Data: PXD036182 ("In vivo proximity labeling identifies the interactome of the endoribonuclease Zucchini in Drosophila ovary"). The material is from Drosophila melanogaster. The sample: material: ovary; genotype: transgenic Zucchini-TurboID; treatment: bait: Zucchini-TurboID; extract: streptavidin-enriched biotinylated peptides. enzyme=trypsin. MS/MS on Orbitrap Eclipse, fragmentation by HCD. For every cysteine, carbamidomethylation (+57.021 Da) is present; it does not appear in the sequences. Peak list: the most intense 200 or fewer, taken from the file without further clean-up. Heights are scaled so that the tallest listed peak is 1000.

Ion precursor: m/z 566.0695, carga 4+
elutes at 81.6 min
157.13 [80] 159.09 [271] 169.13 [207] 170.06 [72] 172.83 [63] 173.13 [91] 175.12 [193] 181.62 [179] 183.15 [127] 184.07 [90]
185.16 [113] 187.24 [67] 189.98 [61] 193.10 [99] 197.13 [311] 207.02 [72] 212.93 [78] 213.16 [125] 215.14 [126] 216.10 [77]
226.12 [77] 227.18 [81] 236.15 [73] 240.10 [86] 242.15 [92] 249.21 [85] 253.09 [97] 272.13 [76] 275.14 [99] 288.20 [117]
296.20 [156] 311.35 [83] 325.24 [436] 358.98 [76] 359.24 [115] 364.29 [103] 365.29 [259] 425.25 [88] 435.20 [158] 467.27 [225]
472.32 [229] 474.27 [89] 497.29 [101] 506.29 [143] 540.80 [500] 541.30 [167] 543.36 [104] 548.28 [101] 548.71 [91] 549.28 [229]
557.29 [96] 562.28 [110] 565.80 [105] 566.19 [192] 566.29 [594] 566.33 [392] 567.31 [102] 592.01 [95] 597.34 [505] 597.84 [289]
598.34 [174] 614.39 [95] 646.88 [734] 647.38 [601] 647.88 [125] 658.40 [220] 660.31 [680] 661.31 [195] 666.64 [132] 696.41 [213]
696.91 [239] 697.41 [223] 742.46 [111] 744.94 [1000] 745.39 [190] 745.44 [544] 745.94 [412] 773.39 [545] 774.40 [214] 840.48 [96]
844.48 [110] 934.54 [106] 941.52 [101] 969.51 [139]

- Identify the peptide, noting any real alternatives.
  DRYPQLPVVLFASFLPRSR
Est. probability: 0.99

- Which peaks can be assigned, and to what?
  169.13 internal PV-CO; 175.12 y1; 185.16 internal VL-CO; 197.13 internal PV; 213.16 internal VL; 226.12 internal PQ; 242.15 internal QL; 272.13 b2; 296.20 internal PVV; 435.20 b3; 467.27 y8++; 497.29 y4-H2O; 540.80 y9++; 541.30 y9++ iso1; 597.34 y10++; 597.84 y10++ iso1; 598.34 y10++ iso2; 646.88 y11++; 647.38 y11++ iso1; 647.88 y11++ iso2; 660.31 b5; 661.31 b5 iso1; 696.41 y12++; 696.91 y12++ iso1; 697.41 y12++ iso2; 744.94 y13++; 745.44 y13++ iso1; 745.94 y13++ iso2; 773.39 b6; 774.40 b6 iso1; 844.48 y7-H2O; 941.52 a8; 969.51 b8